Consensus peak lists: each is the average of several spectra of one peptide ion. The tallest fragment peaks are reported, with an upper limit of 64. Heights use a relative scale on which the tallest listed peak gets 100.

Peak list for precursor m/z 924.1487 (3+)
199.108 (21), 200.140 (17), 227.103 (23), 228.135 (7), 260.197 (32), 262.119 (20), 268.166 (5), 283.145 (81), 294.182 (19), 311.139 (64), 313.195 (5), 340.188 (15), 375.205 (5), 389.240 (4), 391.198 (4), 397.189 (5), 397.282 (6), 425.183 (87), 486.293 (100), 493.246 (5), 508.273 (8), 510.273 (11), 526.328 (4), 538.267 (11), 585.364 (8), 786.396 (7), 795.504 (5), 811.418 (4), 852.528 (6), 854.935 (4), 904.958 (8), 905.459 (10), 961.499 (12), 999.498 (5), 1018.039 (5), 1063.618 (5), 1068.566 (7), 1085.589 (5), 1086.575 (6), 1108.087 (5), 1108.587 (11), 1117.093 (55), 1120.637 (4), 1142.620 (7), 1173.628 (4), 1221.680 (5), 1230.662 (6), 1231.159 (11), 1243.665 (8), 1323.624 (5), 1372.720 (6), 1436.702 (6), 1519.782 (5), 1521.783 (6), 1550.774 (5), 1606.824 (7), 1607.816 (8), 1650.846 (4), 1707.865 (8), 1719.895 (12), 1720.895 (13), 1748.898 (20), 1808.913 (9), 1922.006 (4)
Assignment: YFNLPTILTTSFETGPNGPLVPELK with a sodium ion in place of a proton (+21.982 Da) (unlocalised)
Assignment confidence: very high, 99%
Protein: Probable hydrolase YcaC (ycaC, P21367)
Position in protein: 49-73
Protein's organism: Escherichia coli
Fragment assignments:
y4: 486.29
b3: 425.18
a2: 283.15
b2: 311.14
y21(2+): 1117.09
y2: 260.20
int. PE: 227.10
int. PT: 199.11
int. FN: 262.12
int. NL-CO: 200.14
int. PEL: 340.19
y18(2+): 961.50
y23(2+) iso1: 1231.16
y21-NH3(2+): 1108.59
b4: 538.27
a4: 510.27
y17(2+) iso1: 905.46
y17: 1808.91
y15 iso1: 1607.82
y17(2+): 904.96
y5: 585.36
y20(2+): 1068.57
y15: 1606.82
int. NL: 228.14
y23(2+): 1230.66
y8: 852.53
y13: 1372.72
y7: 795.50
a3: 397.19
y14: 1519.78
y21-H2O(2+): 1108.09
int. FNL: 375.21
y19(2+): 1018.04
y12: 1221.68
int. GPL: 268.17
y3: 389.24
int. PTILT: 526.33
y18: 1922.01
y11: 1120.64
y22(2+): 1173.63

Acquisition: The sample analysed here came from Escherichia coli. MS2 fragmentation method: HCD.